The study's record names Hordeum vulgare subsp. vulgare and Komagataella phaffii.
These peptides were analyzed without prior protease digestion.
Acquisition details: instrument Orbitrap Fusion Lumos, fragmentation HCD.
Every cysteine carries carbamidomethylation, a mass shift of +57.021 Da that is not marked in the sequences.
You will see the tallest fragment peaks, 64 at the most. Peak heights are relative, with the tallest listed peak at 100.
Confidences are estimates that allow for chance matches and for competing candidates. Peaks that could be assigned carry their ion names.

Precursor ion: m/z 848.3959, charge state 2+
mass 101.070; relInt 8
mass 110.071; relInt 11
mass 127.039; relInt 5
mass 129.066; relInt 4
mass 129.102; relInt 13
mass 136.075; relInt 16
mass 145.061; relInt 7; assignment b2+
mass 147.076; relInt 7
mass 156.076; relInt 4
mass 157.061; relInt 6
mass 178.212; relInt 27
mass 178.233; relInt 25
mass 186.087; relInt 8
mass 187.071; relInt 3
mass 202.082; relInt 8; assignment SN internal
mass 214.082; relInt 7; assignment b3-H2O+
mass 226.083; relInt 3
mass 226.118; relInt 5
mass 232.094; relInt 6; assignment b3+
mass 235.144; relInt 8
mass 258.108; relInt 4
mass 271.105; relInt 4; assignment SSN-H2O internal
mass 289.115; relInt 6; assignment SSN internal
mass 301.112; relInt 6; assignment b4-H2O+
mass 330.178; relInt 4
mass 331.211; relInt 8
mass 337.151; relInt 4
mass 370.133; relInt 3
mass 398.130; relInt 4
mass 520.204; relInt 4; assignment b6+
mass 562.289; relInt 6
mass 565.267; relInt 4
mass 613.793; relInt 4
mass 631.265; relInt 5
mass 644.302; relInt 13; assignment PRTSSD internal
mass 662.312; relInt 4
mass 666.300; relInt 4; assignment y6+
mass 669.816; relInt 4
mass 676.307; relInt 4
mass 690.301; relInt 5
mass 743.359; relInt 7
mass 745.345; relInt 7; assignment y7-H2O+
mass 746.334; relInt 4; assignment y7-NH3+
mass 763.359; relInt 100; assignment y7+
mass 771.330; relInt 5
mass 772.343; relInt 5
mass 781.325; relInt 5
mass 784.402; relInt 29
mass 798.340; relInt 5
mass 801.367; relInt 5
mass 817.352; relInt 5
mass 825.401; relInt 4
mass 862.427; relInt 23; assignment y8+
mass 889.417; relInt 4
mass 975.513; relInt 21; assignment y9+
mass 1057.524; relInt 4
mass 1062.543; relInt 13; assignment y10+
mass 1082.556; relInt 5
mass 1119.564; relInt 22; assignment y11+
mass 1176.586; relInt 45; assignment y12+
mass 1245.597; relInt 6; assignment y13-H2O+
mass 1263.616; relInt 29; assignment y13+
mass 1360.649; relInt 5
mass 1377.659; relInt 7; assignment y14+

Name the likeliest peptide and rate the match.
SGSSNSGGSLVPRTSSDT
Confidence: 0.99
Next best: n/a

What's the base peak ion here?
That peak, m/z 763.359, is y7+: the last 7 residues (PRTSSDT), charge 1+.

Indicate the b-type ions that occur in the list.
b2, b3 and b6.

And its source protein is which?
SHSP domain-containing protein (LOC123449063, A0A8I6XJ30, Hordeum vulgare), residues 28 to 45 (not unique: other genes encoding it, 1).